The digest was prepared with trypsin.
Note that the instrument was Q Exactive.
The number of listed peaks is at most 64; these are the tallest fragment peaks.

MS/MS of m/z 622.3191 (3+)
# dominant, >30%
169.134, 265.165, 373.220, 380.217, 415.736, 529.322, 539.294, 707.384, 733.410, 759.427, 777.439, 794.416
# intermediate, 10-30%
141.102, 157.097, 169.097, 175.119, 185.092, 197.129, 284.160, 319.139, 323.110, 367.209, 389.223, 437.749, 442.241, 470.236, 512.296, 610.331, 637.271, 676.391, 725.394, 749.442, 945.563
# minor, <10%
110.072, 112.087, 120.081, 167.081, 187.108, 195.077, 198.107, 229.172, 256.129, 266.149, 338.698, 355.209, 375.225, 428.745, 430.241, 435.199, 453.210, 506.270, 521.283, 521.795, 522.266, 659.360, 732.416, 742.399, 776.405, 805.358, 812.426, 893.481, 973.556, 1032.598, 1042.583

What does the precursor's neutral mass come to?
Take the m/z, subtract 1.00728, multiply what remains by 3, and you get 1863.935 Da.

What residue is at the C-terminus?
R = arginine.

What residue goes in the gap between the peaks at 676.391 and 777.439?
The step is 101.048; threonine (T) has residue mass 101.048 and matches it.

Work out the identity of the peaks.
{"175.119": "y1", "373.220": "y3", "637.271": "y5", "319.139": "y5^2", "805.358": "y7", "529.322": "b3", "265.165": "b3^2", "676.391": "b4", "338.698": "b4^2", "777.439": "b5", "389.223": "b5^2", "437.749": "b6^2", "973.556": "b7", "355.209": "y3-18", "442.241": "y4-98", "539.294": "y5-98", "610.331": "y6-98", "707.384": "y7-98", "794.416": "y8-98", "893.481": "y9-98", "512.296": "b3-17", "659.360": "b4-17", "759.427": "b5-18", "380.217": "b5-18^2", "428.745": "b6-18^2", "1042.583": "b8-18", "521.795": "b8-18^2", "749.442": "a5", "945.563": "a7", "141.102": "internal-PA-28", "157.097": "internal-SP-28", "167.081": "internal-SP-18", "169.097": "internal-PA", "169.134": "internal-PV-28", "185.092": "internal-SP", "187.108": "internal-VS", "197.129": "internal-PV", "256.129": "internal-SPA", "266.149": "internal-PAP", "284.160": "internal-PVS", "112.087": "Imm-R-17", "120.081": "Imm-F"}

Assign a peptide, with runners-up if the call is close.
[iTRAQ4plex]-RIDFTPVSPAPS[Phospho]PTR - firm